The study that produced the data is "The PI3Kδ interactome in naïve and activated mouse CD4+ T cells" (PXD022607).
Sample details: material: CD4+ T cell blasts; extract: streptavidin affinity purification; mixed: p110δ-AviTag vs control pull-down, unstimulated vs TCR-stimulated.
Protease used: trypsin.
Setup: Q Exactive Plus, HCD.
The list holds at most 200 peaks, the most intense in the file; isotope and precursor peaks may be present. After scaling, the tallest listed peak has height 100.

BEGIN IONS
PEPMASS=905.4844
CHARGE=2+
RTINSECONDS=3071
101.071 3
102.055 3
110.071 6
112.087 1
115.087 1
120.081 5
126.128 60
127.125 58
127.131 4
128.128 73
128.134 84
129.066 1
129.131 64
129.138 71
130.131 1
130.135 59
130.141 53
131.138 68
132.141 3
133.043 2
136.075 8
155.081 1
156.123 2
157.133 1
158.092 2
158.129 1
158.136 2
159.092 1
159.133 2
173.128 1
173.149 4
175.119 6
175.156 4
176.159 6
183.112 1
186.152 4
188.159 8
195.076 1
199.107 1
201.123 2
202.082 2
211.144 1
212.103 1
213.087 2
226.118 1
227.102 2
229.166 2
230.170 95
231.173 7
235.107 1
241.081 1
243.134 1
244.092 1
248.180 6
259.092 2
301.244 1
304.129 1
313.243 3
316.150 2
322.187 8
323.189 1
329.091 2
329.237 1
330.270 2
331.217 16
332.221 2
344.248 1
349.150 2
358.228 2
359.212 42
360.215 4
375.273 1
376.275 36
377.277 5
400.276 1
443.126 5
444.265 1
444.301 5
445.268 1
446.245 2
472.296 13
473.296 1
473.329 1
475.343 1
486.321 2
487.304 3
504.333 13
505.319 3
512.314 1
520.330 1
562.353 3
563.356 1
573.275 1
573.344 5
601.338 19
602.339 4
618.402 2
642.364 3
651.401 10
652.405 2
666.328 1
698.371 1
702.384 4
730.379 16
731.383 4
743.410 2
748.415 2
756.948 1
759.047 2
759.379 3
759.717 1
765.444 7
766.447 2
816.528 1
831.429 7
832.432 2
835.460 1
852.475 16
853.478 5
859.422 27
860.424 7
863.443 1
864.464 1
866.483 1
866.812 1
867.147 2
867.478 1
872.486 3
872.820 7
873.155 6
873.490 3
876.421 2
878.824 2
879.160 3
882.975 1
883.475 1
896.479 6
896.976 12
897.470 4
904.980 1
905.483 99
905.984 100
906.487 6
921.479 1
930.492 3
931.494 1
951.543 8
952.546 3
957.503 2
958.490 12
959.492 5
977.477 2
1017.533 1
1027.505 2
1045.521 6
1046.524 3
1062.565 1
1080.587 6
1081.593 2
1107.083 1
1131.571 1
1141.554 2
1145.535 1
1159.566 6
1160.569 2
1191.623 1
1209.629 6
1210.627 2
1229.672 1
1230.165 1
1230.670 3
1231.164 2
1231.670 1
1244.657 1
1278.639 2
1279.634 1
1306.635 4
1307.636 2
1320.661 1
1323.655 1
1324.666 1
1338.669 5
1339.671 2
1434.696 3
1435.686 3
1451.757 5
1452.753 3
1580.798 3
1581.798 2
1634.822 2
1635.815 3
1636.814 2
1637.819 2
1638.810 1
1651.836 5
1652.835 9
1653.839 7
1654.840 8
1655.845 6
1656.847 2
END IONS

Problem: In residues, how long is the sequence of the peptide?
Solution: 11 residues long.

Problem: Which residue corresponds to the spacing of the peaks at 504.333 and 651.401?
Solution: The separation is 147.068, consistent with phenylalanine (F) at residue mass 147.068.

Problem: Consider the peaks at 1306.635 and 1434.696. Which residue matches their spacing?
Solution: Spacing 128.061 -> glutamine (Q), residue mass 128.059.

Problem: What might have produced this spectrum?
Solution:
1. [+229.1629]-ELEEEVSNFQK[+229.1629]: 99%

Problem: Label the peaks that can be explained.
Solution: 376.28 y1+, 504.33 y2+, 651.40 y3+, 765.44 y4+, 852.48 y5+, 951.54 y6+, 1080.59 y7+, 1209.63 y8+, 1338.67 y9+, 1451.76 y10+, 359.21 b1+, 472.30 b2+, 601.34 b3+, 730.38 b4+, 859.42 b5+, 958.49 b6+, 1045.52 b7+, 1159.57 b8+, 1306.64 b9+, 1434.70 b10+, 486.32 y2-H2O+, 487.30 y2-NH3+, 748.42 y4-NH3+, 1062.57 y7-H2O+, 1191.62 y8-H2O+, 1320.66 y9-H2O+, 1027.51 b7-H2O+, 1141.55 b8-H2O+, 331.22 a1+, 444.30 a2+, 573.34 a3+, 702.38 a4+, 831.43 a5+, 930.49 a6+, 1017.53 a7+, 1131.57 a8+, 1278.64 a9+, 896.48 prec-H2O++, 896.98 prec-NH3++, 905.48 prec++, 202.08 int SN, 241.08 int EE-H2O, 243.13 int LE, 259.09 int EE, 316.15 int EVS, 349.15 int SNF, 101.07 immonium Q, 102.06 immonium E, 120.08 immonium F, 230.17 intact tag, 126.13 reporter, 127.13 reporter, 127.13 reporter, 128.13 reporter, 128.13 reporter, 129.13 reporter, 129.14 reporter, 130.13 reporter, 130.14 reporter, 130.14 reporter, 131.14 reporter, 132.14 reporter isotope, 231.17 intact tag isotope, 332.22 a1+ isotope, 360.22 b1+ isotope, 377.28 y1+ isotope, 473.30 b2+ isotope, 602.34 b3+ isotope, 652.41 y3+ isotope, 731.38 b4+ isotope, 766.45 y4+ isotope, 832.43 a5+ isotope, 853.48 y5+ isotope, 860.42 b5+ isotope, 897.47 prec-NH3++ isotope, 905.98 prec++ isotope, 906.49 prec++ 2nd isotope, 931.49 a6+ isotope, 952.55 y6+ isotope, 959.49 b6+ isotope, 1046.52 b7+ isotope, 1081.59 y7+ isotope, 1160.57 b8+ isotope, 1210.63 y8+ isotope, 1279.63 a9+ isotope, 1307.64 b9+ isotope, 1339.67 y9+ isotope, 1452.75 y10+ isotope

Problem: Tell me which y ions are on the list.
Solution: y1, y2, y3, y4, y5, y6, y7, y8, y9 and y10.

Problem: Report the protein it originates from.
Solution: Septin-11 (Septin11, Q8C1B7), residues 387 to 397.

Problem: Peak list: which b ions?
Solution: b1, b2, b3, b4, b5, b6, b7, b8, b9 and b10.

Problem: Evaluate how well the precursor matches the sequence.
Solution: The calculated m/z equals 905.4854; accordingly, the error equals -1.1 ppm.